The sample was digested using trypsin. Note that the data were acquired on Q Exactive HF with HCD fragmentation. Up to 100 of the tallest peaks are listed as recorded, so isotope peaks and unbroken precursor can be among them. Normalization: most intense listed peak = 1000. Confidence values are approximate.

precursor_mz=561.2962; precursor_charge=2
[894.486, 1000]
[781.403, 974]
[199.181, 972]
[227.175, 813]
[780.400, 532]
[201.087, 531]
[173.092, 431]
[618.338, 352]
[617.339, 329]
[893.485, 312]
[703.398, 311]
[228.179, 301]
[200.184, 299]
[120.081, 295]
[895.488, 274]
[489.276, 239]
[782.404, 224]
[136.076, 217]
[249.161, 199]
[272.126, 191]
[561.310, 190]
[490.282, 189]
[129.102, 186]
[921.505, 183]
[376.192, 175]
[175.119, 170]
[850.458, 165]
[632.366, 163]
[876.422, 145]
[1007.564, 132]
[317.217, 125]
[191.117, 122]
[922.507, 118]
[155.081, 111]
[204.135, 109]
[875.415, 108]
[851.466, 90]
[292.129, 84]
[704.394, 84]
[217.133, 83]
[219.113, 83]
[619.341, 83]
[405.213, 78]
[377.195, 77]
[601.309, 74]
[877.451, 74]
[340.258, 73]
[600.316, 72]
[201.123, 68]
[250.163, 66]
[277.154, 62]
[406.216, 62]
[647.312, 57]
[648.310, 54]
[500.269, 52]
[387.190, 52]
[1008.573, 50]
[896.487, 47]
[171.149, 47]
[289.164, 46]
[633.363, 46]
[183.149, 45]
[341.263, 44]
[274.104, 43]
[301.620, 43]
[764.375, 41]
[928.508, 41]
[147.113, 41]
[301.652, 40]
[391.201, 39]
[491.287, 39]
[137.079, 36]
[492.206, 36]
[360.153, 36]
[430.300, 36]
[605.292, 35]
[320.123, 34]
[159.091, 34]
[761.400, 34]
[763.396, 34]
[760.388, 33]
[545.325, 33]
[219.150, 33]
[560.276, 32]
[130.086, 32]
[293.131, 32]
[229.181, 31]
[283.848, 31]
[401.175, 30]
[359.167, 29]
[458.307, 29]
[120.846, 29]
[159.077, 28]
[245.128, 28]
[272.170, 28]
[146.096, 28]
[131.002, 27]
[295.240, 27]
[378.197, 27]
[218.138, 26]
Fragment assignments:
m/z 120.081: immonium F
m/z 129.102: y_1-H2O
m/z 130.086: y_1-NH3
m/z 147.113: y_1
m/z 173.092: a_2
m/z 201.087: b_2
m/z 204.135: y_2
m/z 272.126: b_3
m/z 274.104: ASD internal
m/z 317.217: y_3
m/z 387.190: ASDI internal
m/z 401.175: b_4-H2O
m/z 430.300: y_4
m/z 545.325: y_5
m/z 632.366: y_6
m/z 633.363: y_6 isotope
m/z 703.398: y_7
m/z 850.458: y_8
m/z 851.466: y_8 isotope
m/z 921.505: y_9
m/z 922.507: y_9 isotope
Proposed sequence: AEAFASDILGK
Match confidence: very strong, 99%
PTMs: none
Formula: C50H80N12O17
Monoisotopic mass: 1120.5764 Da
Precursor error: +1.3 ppm
Bonds covered: 9 of 10
Neutral mass: 1120.578 Da
Stretches of unproven order: A1-E2